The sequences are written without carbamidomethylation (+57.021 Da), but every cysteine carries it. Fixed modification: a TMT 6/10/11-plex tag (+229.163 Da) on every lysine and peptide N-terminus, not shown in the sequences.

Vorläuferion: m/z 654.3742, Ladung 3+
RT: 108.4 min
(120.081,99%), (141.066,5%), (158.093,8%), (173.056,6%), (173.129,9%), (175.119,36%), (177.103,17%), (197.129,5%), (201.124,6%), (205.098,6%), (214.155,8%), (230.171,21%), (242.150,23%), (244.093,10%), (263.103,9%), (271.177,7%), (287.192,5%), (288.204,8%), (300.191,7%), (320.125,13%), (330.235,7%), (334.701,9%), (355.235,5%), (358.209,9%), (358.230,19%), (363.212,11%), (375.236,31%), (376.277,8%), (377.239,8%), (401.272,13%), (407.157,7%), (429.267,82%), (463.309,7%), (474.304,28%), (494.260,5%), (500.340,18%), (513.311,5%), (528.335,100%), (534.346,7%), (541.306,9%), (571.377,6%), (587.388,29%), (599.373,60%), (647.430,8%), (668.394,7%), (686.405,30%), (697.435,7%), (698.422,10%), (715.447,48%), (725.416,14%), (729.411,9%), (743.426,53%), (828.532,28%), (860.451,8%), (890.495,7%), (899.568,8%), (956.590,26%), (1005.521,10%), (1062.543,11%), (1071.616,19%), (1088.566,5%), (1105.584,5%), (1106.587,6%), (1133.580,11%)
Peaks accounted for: 175.119 [y1 +R]; 288.204 [y2 +L]; 375.236 [y3 +S]; 474.304 [y4 +V]; 587.388 [y5 +L]; 715.447 [y6 +Q]; 828.532 [y7 +I]; 899.568 [y8 +A]; 956.590 [y9 +G]; 1071.616 [y10 +D]; 287.192 [b1 +G]; 358.230 [b2 +A]; 429.267 [b3 +A]; 528.335 [b4 +V]; 599.373 [b5 +A]; 686.405 [b6 +S]; 743.426 [b7 +G]; 890.495 [b8 +F]; 1005.521 [b9 +D]; 1062.543 [b10 +G]; 1133.580 [b11 +A]; 158.093 [y1-NH3]; 271.177 [y2-NH3]; 358.209 [y3-NH3]; 697.435 [y6-H2O]; 698.422 [y6-NH3]; 668.394 [b6-H2O]; 725.416 [b7-H2O]; 330.235 [a2]; 401.272 [a3]; 500.340 [a4]; 571.377 [a5]; 1105.584 [a11]; 173.056 [int(DG)]; 173.129 [int(SL-CO)]; 177.103 [int(GF-CO)]; 201.124 [int(SL)]; 205.098 [int(GF)]; 214.155 [int(IQ-CO)]; 242.150 [int(IQ)]; 244.093 [int(DGA)]; 263.103 [int(FD)]; 300.191 [int(LVS)]; 320.125 [int(GFD)]; 355.235 [int(IQL)]; 407.157 [int(SGFD)]; 120.081 [F immonium]; 230.171 [whole tag]; 1106.587 [a11+i]
Ranking:
1) GAAVASGFDGAIQLVSLR: very strong
Modified residues: only the fixed ones; Molecular formula: C84[13C]4H146N23[15N]O26; Theoretical neutral mass: 1960.0945 Da; Precursor mass error: +3.2 ppm; Intensity explained: 90%; Bond coverage: 17 of 17; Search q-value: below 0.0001; Protein match: Agrin (Agrn, A2ASQ1); Position in protein: 1663-1680; Stretches of unproven order: none

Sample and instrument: Species: Mus musculus. Sample conditions: material: spinal cord, Triton X-100 insoluble fraction; extract: 0.5% Triton X-100 insoluble fraction. The proteins underwent trypsin digestion. Instrument | Orbitrap Fusion Lumos.